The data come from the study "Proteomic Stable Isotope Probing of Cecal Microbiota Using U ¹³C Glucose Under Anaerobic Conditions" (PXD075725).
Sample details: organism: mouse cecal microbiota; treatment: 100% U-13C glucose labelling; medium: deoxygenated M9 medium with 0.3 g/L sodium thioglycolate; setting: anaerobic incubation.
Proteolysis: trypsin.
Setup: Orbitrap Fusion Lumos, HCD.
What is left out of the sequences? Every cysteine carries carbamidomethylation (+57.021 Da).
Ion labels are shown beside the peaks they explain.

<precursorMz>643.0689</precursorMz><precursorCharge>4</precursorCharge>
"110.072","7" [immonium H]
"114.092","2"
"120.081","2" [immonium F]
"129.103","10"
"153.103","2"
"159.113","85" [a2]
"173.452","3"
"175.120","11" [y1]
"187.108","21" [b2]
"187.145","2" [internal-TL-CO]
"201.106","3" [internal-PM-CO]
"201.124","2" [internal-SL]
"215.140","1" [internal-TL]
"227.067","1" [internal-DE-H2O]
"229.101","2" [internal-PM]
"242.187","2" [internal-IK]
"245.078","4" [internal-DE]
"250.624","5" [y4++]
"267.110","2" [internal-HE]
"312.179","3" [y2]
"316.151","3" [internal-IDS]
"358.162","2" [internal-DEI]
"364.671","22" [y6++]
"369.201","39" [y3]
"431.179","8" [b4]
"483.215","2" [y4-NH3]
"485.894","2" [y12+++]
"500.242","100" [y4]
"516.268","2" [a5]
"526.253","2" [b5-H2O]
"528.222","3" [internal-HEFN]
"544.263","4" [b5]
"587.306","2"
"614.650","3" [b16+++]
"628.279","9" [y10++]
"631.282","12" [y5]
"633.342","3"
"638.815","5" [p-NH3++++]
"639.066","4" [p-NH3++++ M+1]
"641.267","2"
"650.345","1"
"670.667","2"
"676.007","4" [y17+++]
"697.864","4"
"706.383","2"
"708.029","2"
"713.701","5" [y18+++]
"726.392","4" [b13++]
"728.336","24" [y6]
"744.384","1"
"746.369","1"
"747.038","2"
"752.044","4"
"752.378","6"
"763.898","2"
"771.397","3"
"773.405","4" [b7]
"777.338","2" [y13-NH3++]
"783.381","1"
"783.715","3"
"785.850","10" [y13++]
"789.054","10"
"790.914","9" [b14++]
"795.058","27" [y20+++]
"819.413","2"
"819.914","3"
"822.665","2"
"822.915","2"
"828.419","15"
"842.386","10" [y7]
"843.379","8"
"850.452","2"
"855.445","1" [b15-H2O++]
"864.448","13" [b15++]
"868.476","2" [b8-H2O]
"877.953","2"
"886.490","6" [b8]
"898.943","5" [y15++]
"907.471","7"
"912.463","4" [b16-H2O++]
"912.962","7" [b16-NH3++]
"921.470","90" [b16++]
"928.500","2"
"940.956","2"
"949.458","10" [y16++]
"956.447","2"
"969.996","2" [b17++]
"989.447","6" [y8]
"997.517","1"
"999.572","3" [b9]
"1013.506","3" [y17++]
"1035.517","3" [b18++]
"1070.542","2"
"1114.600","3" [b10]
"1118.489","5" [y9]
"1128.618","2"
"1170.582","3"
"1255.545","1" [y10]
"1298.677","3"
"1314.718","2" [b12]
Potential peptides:
* SVDEIKTLIDSLHEFNPMMGHR (99%)
Modifications: none | Monoisotopic mass: 2568.2465 Da